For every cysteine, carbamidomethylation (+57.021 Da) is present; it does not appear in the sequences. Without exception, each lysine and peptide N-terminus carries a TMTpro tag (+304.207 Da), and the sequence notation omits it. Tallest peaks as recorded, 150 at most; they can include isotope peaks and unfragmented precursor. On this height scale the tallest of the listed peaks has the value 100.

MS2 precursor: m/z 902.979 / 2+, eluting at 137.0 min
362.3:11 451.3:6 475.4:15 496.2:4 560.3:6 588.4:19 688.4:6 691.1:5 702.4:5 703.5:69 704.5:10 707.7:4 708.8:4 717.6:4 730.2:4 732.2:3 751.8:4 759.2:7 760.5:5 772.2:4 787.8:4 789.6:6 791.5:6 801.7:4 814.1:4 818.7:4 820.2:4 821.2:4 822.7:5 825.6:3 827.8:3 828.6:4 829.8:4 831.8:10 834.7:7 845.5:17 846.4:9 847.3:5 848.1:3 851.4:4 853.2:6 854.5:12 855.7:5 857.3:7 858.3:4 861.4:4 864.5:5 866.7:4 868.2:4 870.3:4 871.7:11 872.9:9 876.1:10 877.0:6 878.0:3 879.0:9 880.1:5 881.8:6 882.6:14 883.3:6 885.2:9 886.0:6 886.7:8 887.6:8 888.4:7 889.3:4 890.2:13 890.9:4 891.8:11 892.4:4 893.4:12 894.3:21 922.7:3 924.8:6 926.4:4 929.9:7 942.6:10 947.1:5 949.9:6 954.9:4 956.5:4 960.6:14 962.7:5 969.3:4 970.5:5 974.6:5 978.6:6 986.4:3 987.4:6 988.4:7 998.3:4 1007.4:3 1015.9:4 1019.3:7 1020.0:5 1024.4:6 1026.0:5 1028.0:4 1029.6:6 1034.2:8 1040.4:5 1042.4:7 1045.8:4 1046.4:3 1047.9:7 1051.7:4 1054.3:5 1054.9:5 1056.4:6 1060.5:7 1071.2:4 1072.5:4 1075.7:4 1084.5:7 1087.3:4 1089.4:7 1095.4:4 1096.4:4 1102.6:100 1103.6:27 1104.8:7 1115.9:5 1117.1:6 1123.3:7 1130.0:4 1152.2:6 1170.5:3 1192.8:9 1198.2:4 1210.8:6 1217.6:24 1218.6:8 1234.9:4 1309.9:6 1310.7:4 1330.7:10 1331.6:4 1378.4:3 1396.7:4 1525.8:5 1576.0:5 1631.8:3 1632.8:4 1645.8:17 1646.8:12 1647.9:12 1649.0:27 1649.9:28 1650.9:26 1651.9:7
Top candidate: GLIDGAESYVSFSR
Confidence: very strong
Mods: only the fixed ones
Bond coverage: 8 of 13
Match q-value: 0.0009
Protein's organism: Homo sapiens
Measured neutral mass: 1803.943 Da
Order taken from the database: S8-S11, F12-R14
Labelled peaks:
845.5: y7
974.6: y8
1102.6: y10
1217.6: y11
1330.7: y12
362.3: b1
475.4: b2
588.4: b3
703.5: b4
760.5: b5
960.6: b7
1396.7: b11
956.5: y8-H2O
1084.5: y10-H2O
942.6: b7-H2O
1029.6: b8-H2O
894.3: precursor-H2O^2
704.5: b4+i
846.4: y7+i
1103.6: y10+i
1218.6: y11+i
1331.6: y12+i

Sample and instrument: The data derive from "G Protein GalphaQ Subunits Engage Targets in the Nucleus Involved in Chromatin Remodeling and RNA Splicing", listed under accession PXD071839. Species: Homo sapiens. Proximity labeling screen to identify signaling partners of the G protein alpha subunit Galphaq in HEK293A cells using TurboID fused to wild-type or constitutively active (Q209L) Galphaq, with a plasma membrane-targeted TurboID-CaaX as a non-specific control, each in triplicate. Biotinylated proteins were captured by streptavidin and quantified by TMT10plex multiplexed LC-MS/MS. Conditions of this sample: strain: HEK293A; material: cells; extract: streptavidin pulldown of biotinylated proteins; multiplexed conditions: Galphaq(Q209L)-TurboID, Galphaq(wild type)-TurboID, TurboID-CaaX control. The sample was digested using trypsin. Recorded with CID fragmentation (instrument: Orbitrap Fusion). Expect fragment mass errors of up to 0.5 m/z.